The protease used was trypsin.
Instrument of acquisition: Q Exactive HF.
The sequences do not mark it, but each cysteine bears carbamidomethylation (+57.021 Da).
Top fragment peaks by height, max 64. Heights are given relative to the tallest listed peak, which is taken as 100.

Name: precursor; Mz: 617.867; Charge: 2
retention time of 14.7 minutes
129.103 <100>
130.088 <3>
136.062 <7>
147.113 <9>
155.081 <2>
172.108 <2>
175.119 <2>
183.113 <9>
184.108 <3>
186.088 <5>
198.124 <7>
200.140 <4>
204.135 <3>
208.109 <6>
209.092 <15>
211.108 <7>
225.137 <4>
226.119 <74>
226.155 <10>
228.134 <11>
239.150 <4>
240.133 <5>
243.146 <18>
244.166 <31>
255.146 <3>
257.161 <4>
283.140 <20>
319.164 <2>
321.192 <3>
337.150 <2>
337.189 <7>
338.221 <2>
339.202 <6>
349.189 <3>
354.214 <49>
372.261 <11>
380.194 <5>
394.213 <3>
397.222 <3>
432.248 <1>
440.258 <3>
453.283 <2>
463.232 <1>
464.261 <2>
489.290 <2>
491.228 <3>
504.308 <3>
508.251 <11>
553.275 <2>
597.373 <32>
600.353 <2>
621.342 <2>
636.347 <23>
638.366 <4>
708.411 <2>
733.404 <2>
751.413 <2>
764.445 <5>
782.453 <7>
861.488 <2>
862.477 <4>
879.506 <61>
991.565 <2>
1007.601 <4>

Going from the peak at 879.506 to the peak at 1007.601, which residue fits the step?
The gap is 128.095, which matches lysine (K), residue mass 128.095.

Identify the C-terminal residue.
Lysine, K.

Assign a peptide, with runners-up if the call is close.
  LNKPGQPQKPK | 99%

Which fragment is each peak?
y1 147.113
y2 244.166
y3 372.261
y5 597.373
y7 782.453
y8 879.506
y8²⁺ 440.258
y9 1007.601
y9²⁺ 504.308
b2 228.134
b4 453.283
b6 638.366
b9 991.565
y1-H2O 129.103
y1-NH3 130.088
y2-H2O 226.155
y6-NH3 708.411
y8-NH3 862.477
b2-NH3 211.108
b3-H2O 338.221
b3-NH3 339.202
b6-NH3 621.342
a2 200.140
PGQ internal 283.140
PQK internal 354.214
PGQP internal 380.194
NKPG internal 397.222
PGQPQ internal 508.251
PGQPQK internal 636.347